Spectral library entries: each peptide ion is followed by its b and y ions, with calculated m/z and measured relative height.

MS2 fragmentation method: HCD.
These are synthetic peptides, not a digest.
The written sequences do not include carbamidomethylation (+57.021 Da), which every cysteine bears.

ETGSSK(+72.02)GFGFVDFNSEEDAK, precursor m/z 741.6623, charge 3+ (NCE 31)
1054.432(100) [y9] 147.113(89) [y1] 218.150(87) [y2] 939.405(85) [y8]
792.337(65) [y7] 866.389(46) [b8] 462.219(32) [y4] 923.411(30) [b9]
333.177(30) [y3] 585.277(28) [b11++] 1153.501(26) [y10] 231.098(25) [b2]
591.262(23) [y5] 678.294(16) [y6] 679.299(15) [y12++] 1070.479(13) [b10]
331.653(12) [b6++] 881.384(11) [b16++] 881.402(11) [y15++] 1284.574(10) [b12]
288.119(7) [b3] 433.698(5) [b8++] 968.434(5) [y17++] 1169.547(5) [b11]
662.299(5) [b6] 360.164(5) [b7++] 1357.591(4) [y12] 577.254(3) [y10++]

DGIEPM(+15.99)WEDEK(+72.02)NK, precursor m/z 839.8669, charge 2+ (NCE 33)
632.779(100) [y9++] 1264.551(95) [y9] 1020.463(81) [y7] 286.140(50) [b3]
834.384(43) [y6] 705.341(41) [y5] 461.272(26) [y3] 590.314(26) [y4]
261.156(26) [y2] 147.113(24) [y1] 1167.499(13) [y8]

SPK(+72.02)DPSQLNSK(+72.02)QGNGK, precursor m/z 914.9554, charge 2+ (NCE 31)
500.235(100) [b4] 1329.676(57) [y12] 385.208(48) [b3] 375.199(34) [y4]
871.439(30) [y15++] 790.405(26) [y7] 1444.703(21) [y13] 904.448(19) [y8]
185.092(16) [b2] 665.341(16) [y12++] 204.134(15) [y2] 1017.532(13) [y9]
503.257(12) [y5] 703.373(9) [y6] 1145.591(8) [y10] 318.177(8) [y3]
597.288(6) [b5] 1644.819(5) [y14] 812.378(4) [b7] 684.320(3) [b6]
147.113(3) [y1] 722.855(2) [y13++] 1326.654(2) [b11] 813.392(2) [b14++]
1126.537(1) [b10] 1039.505(1) [b9]

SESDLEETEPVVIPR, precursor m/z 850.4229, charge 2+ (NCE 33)
1168.621(100) [y10] 680.445(98) [y6] 1039.578(82) [y9] 910.536(74) [y8]
272.172(74) [y2] 175.119(64) [y1] 217.082(61) [b2] 385.256(48) [y3]
419.141(30) [b4] 532.225(18) [b5] 484.324(13) [y4]

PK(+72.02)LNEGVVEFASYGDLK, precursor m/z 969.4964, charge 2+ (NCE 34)
298.176(100) [b2] 411.260(38) [b3] 1128.557(35) [y10] 682.341(31) [y6]
147.113(30) [y1] 900.446(28) [y8] 1029.489(24) [y9] 1284.647(23) [y12]
595.309(22) [y5] 260.197(22) [y2] 711.367(22) [b6] 1527.733(20) [y14]
1640.817(20) [y15] 753.378(17) [y7] 654.346(13) [b5] 525.303(12) [b4]
432.245(12) [y4] 1413.690(11) [y13] 810.436(8) [b7] 593.311(7) [b10++]

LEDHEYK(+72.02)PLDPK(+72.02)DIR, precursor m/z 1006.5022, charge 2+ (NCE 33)
700.399(100) [y5] 288.203(44) [y2] 1025.563(37) [y8] 624.262(27) [b5]
175.119(18) [y1] 787.326(16) [b6] 987.442(14) [b7] 495.220(12) [b4]
1388.742(10) [y10] 1225.679(9) [y9] 815.426(6) [y6] 1517.785(6) [y11]
1312.606(3) [b10] 403.230(3) [y3] 1409.658(2) [b11] 243.134(1) [b2]

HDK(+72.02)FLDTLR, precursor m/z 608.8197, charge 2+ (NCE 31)
175.119(100) [y1] 253.093(100) [b2] 389.251(65) [y3] 828.389(25) [b6]
964.546(23) [y7] 764.430(21) [y6] 453.209(20) [b3] 288.203(18) [y2]
713.362(18) [b5] 600.278(12) [b4] 617.362(10) [y5] 1079.573(9) [y8]
540.290(6) [y8++] 382.719(3) [y6++] 929.436(3) [b7]

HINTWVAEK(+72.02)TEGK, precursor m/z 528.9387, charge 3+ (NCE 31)
147.113(100) [y1] 834.420(97) [y7] 326.664(72) [b5++] 251.150(66) [b2]
652.320(52) [b5] 434.225(45) [y4] 763.383(44) [y6] 467.248(39) [y8++]
466.241(34) [b4] 933.489(31) [y8] 751.389(30) [b6] 204.134(21) [y2]
365.193(8) [b3] 333.177(5) [y3] 376.198(4) [b6++] 417.714(2) [y7++]

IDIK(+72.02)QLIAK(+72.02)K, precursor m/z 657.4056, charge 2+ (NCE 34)
418.266(100) [y3] 229.118(77) [b2] 772.493(69) [y6] 347.229(65) [y2]
147.113(60) [y1] 972.609(59) [y7] 531.350(56) [y4] 644.434(53) [y5]
1200.720(30) [y9] 1085.693(24) [y8] 670.377(24) [b5] 783.461(17) [b6]
342.202(11) [b3] 542.318(10) [b4] 486.808(9) [y7++]